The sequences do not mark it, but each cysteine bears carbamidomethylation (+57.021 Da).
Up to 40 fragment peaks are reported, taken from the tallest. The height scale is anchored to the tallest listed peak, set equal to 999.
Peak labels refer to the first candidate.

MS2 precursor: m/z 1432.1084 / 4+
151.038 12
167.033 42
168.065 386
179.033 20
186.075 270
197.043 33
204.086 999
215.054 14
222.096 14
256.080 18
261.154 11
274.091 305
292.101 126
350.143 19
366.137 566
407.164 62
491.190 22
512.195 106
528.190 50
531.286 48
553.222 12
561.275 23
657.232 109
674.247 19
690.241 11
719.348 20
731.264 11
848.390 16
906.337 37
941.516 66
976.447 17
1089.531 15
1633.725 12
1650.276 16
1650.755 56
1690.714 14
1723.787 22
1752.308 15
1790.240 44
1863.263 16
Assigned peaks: no ion series assigned
First choice: unknown
Neutral mass: 5724.404 Da

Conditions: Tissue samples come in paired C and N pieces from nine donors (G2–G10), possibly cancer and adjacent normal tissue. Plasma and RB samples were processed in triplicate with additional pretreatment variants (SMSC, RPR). Proteins were proteolysed with trypsin. Dissociation method: HCD.